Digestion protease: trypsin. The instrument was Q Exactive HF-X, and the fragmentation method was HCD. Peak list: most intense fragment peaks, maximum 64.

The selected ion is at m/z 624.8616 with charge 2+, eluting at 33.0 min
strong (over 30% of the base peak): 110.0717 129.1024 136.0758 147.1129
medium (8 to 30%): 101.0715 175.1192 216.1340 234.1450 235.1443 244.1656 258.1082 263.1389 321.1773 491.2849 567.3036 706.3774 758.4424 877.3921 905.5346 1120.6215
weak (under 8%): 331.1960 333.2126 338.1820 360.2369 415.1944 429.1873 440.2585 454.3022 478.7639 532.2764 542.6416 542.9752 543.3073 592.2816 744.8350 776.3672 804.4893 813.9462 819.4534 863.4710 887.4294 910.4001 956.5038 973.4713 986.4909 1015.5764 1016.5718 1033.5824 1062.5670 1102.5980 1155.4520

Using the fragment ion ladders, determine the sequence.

The precursor sits at m/z 624.8616 with charge 2+, so the neutral mass is 1247.709 Da.

Reading the y ions from the C-terminus, with water plus a proton (19.018) as the start:
y1 147.1129: +128.0951 = K
y2 234.1450: +87.0321 = S
y3 321.1773: +87.0323 = S
y5 491.2849: +170.1076 = a gap that may be A + V, or G + L/I (this step gives no order)
y(n) 804.4893: +313.2044 = a gap of unknown composition
y(n) 905.5346: +101.0453 = T
y(n) 1033.5824: +128.0478 = Q
y(n) 1120.6215: +87.0391 = S
Spacing between the final y ion and MH+: 128.09 = K

The b series goes from the N-terminus, and its starting value is a proton (1.007):
b2 216.1340: +215.1267 = a gap that may be K + S (this step gives no order)
b(n) 532.2764: +316.1424 = a gap of unknown composition
b(n) 758.4424: +226.1660 = a gap consistent with L/I + L/I
b(n) 1015.5764: +257.1340 = a gap that may be A + W, or E + K, or R + T (this step gives no order)
b(n) 1102.5980: +87.0216 = S
Subtracting water and the last b ion from MH+: 128.11 = K

Across the two ladders, b 532.2764 to the complement of y 804.4893: 87.04 = S

Reading, N- to C-terminus: KSQTS[gap 226.1660][gap 170.1076]SSK (unresolved stretches are given as masses).

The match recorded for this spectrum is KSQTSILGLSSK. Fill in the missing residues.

226.1660 = IL (calculated 226.168)
170.1076 = GL (calculated 170.106)
The whole peptide comes to 1247.709 Da, against 1247.709 measured.

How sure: secure, 99%
Ions assigned: {"y1": 147.1129, "y2": 234.1450, "y3": 321.1773, "y5": 491.2849, "y8": 804.4893, "y9": 905.5346, "y10": 1033.5824, "y11": 1120.6215, "b2": 216.1340, "b5": 532.2764, "b7": 758.4424, "b10": 1015.5764, "b11": 1102.5980, "y1-H2O": 129.1024, "y10-NH3": 1016.5718, "Imm-Q": 101.0715}